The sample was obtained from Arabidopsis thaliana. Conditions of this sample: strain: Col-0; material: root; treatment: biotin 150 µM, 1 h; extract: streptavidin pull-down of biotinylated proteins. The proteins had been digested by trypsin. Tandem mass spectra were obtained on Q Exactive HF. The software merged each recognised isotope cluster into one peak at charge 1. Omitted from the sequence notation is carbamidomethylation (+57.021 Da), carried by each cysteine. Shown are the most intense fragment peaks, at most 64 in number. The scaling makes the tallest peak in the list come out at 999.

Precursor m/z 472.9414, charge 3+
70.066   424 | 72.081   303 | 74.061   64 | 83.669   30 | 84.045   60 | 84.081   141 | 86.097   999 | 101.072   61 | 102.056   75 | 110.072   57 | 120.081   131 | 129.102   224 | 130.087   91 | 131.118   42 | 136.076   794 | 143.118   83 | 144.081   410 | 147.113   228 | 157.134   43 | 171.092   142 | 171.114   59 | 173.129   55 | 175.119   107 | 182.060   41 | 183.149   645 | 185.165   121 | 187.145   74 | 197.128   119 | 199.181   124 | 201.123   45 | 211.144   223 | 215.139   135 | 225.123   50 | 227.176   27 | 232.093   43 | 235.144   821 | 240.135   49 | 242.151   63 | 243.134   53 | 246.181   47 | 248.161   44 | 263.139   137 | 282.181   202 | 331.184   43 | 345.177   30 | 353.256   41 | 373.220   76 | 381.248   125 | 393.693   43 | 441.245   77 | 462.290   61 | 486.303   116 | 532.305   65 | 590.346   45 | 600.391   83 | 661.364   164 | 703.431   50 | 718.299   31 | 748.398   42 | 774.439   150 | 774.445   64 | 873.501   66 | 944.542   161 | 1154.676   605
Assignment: YVPIAVLEEQKK
Conf.: near certain
Chemical formula: C66H109N15O19 | Calculated monoisotopic mass: 1415.8024 Da | Matched intensity: 75% | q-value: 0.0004 | Observed mass: 1415.802 Da
Peak labels: 70.066 imm. P, 72.081 imm. V, 74.061 y1++, 84.045 imm. E-H2O, 84.081 imm. K-NH3, 86.097 imm. L/I, 101.072 imm. Q, 102.056 imm. E, 129.102 y1-H2O+, 130.087 y1-NH3+, 136.076 imm. Y, 143.118 int AV-CO, 147.113 y1+, 171.114 int AV, 183.149 int PI-CO, 197.128 int VP, 211.144 int PI, 215.139 int LE-CO, 225.123 int LE-H2O, 235.144 a2+, 243.134 int LE, 263.139 b2+, 282.181 int PIA, 331.184 y5++, 381.248 int VPIA, 532.305 y4+, 661.364 y5+, 774.439 y6+, 873.501 y7+, 944.542 y8+, 1154.676 y10+